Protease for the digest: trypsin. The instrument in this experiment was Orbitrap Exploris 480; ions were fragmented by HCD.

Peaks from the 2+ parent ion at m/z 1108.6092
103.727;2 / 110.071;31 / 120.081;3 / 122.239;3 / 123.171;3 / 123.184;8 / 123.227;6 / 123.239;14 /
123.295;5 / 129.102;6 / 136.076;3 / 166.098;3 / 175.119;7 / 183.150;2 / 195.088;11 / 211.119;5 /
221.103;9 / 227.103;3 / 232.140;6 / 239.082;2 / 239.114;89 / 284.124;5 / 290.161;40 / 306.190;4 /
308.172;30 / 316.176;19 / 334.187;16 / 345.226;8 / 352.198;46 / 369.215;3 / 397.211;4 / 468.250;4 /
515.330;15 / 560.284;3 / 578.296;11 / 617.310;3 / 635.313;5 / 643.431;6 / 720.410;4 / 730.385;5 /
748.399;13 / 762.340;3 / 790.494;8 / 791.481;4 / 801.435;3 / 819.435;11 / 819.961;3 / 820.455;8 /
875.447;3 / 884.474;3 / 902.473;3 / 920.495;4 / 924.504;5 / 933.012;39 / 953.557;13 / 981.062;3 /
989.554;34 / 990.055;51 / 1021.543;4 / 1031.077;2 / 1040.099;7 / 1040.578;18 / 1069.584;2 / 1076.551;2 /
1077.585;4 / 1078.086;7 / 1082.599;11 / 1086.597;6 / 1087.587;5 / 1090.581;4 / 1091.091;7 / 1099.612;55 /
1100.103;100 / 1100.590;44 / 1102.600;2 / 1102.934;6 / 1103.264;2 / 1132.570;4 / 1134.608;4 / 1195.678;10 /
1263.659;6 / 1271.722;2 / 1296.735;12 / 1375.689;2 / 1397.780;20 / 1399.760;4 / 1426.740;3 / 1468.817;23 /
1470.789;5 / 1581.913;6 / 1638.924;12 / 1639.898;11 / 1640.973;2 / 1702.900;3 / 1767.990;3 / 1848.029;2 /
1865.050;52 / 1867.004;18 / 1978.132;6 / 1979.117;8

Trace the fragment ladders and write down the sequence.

The 2+ precursor ion, m/z 1108.6092, has neutral mass 2215.204 Da.

y series (read from the C-terminus; start 19.018, water plus a proton):
y1 175.119: +156.101 = R
y2 232.140: +57.021 = G
y3 345.226: +113.086 = L/I
y5 515.330: +170.104 = a gap, perhaps A + V, or G + L/I
y6 643.431: +128.101 = K
y7 790.494: +147.063 = F
y8 953.557: +163.063 = Y
y9 1082.599: +129.042 = E
y10 1195.678: +113.079 = L/I
y11 1296.735: +101.057 = T
y12 1397.780: +101.045 = T
y13 1468.817: +71.037 = A
y14 1581.913: +113.096 = L/I
y15 1638.924: +57.011 = G
Whole peptide (MH+) minus the last y ion: 577.29 = a gap, not read here

b ladder, read from the N-terminal end, beginning with a proton (1.007):
b2 239.114: +238.107 = a gap, perhaps H + T
b3 352.198: +113.084 = L/I
b5 578.296: +226.098 = a gap, perhaps E + P
b6 635.313: +57.017 = G
b7 748.399: +113.086 = L/I
b8 819.435: +71.036 = A
b9 920.495: +101.060 = T
b10 1021.543: +101.048 = T
b11 1134.608: +113.065 = L/I
b12 1263.659: +129.051 = E
b13 1426.740: +163.081 = Y

Result: <238.107>L<226.098>GLATTLEYFK<170.104>LGR, incomplete where a mass is shown. L is written for L/I.

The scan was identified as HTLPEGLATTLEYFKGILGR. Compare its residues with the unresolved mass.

Gap 238.107 -> HT (238.107)
Gap 226.098 -> PE (226.095)
Gap 170.104 -> GI (170.106)
Its calculated mass is 2215.200 Da, and the precursor gives 2215.204.

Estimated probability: 0.99
Identified fragments:
mz,ion
1100.10,prec-NH3(2+)
239.11,b(2)
1099.61,prec-H2O(2+)
990.06,y(18)(2+) isotope
352.20,b(3)
933.01,y(17)(2+)
989.55,y(18)(2+)
110.07,immonium H
1468.82,y(13)
1397.78,y(12)
334.19,b(3)-H2O
515.33,y(5)
953.56,y(8)
748.40,b(7)
1638.92,y(15)
1296.74,y(11)
1082.60,y(9)
578.30,b(5)
819.44,b(8)
1195.68,y(10)
221.10,b(2)-H2O
790.49,y(7)
345.23,y(3)
175.12,y(1)
643.43,y(6)
1263.66,b(12)
1581.91,y(14)
232.14,y(2)
730.39,b(7)-H2O
635.31,b(6)
284.12,int(PEG)
924.50,y(17)-NH3(2+)
211.12,a(2)
397.21,int(LPEG)
1021.54,b(10)
1134.61,b(11)
920.50,b(9)
1767.99,y(16)
560.28,b(5)-H2O
1426.74,b(13)
801.44,b(8)-H2O
902.47,b(9)-H2O
617.31,b(6)-H2O
227.10,int(PE)
120.08,immonium F
819.96,y(15)(2+)
136.08,immonium Y
884.47,y(16)(2+)
1031.08,y(19)-H2O(2+)